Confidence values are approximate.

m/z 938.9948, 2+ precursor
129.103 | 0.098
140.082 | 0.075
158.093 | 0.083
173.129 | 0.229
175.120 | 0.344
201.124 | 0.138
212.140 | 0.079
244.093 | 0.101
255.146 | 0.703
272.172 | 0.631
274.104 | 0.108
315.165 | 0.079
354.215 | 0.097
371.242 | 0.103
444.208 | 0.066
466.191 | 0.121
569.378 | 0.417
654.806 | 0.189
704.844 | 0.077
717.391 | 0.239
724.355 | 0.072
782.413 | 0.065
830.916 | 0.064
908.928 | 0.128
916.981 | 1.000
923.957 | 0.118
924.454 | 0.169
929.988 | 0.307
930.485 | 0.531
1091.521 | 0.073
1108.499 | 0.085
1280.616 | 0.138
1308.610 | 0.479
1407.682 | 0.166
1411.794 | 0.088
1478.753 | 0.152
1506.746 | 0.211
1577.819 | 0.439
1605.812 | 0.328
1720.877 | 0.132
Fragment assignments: 175.120 y1+ | 272.172 y2+ | 371.242 y3+ | 569.378 y5+ | 1411.794 y13+ | 201.124 b2+ | 315.165 b3+ | 466.191 b4+ | 1308.610 b12+ | 1407.682 b13+ | 1506.746 b14+ | 1605.812 b15+ | 158.093 y1-NH3+ | 255.146 y2-NH3+ | 354.215 y3-NH3+ | 173.129 a2+ | 1280.616 a12+ | 1478.753 a14+ | 1577.819 a15+ | 929.988 parent-H2O++ | 930.485 parent-NH3++
Potential peptides:
- TVNELQNLSSAEVVVPR and a sodium ion in place of a proton (+21.982 Da), position not fixed by the fragments - 90%

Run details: The analysed material came from Homo sapiens. Experimental condition: strain: HEK293T; material: cells; genotype: Flag-YAP with HA-TAK1 overexpression; extract: anti-Flag immunoprecipitate (YAP). The protein sample was treated with trypsin for digestion. How were the spectra acquired? On LTQ Orbitrap Elite, using HCD.